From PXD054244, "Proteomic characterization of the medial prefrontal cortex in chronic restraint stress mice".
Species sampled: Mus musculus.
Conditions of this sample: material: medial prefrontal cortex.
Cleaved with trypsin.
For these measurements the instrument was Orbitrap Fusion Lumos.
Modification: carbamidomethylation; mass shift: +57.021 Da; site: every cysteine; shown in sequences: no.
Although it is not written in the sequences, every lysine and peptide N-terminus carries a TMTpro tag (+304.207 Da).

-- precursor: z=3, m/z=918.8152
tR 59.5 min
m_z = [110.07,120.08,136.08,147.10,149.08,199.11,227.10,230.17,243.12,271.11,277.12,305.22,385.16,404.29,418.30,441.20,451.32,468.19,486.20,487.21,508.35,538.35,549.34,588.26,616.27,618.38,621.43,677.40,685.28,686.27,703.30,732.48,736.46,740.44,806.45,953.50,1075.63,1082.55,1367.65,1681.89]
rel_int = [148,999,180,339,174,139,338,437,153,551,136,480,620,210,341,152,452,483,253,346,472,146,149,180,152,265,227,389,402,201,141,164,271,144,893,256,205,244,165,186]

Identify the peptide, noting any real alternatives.
1) IMQEFESDTFFPEIDLGK (99%)

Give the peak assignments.
y1 at 451.32 | y2 at 508.35 | y3 at 621.43 | y4 at 736.46 | y7 at 1075.63 | b1 at 418.30 | b2 at 549.34 | b3 at 677.40 | b4 at 806.45 | b5 at 953.50 | b6 at 1082.55 | b9-H2O at 1367.65 | PE-CO internal at 199.11 | PE internal at 227.10 | EF internal at 277.12 | imm F at 120.08 | intact tag at 305.22

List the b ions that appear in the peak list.
b1, b2, b3, b4, b5 and b6.

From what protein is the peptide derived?
Dihydrofolate reductase (Dhfr, P00375), residues 139 to 156.

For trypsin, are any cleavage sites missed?
No missed sites.

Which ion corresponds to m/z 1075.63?
The ion y7 accounts for m/z 1075.63: the last 7 residues (PEIDLGK), charge 1+.